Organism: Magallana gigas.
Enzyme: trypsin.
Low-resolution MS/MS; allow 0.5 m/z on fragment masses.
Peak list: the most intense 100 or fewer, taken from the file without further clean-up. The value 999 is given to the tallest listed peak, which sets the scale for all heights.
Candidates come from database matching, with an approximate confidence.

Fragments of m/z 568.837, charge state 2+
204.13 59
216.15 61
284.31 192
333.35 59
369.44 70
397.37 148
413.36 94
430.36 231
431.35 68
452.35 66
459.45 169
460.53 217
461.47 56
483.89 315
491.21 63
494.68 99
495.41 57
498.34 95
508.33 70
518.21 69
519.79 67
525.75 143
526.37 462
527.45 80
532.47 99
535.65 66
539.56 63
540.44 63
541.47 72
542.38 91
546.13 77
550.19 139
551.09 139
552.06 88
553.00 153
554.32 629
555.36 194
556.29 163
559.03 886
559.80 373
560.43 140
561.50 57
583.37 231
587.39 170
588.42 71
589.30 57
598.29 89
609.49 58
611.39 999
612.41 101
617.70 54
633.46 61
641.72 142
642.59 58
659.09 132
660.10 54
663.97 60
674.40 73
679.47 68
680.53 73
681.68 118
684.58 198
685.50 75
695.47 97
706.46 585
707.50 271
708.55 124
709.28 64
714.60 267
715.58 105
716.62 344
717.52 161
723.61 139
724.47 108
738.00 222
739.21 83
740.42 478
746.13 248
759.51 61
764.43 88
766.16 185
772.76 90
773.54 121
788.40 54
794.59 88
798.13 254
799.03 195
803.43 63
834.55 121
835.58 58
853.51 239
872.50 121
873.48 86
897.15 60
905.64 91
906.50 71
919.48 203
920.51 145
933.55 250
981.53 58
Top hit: GILLEGPPGVGK
Confidence in the match: confident
Elemental formula: C52H89N13O15
Theoretical neutral mass: 1135.6601 Da
Intensity explained: 31%
Bonds covered: 9 of 11
Neutral mass: 1135.659 Da
Order not fixed by the main ion series: P8-G9, G11-K12
Peak assignments: 204.13 = y2, 284.31 = b3, 397.37 = b4, 483.89 = y10++, 498.34 = a5, 508.33 = b5-H2O, 526.37 = b5, 527.45 = b5 isotope, 540.44 = y11++, 554.32 = y6, 555.36 = y6 isotope, 583.37 = b6, 611.39 = y7, 612.41 = y7 isotope, 680.53 = b7, 740.42 = y8, 759.51 = b8-H2O, 834.55 = b9, 853.51 = y9, 933.55 = b10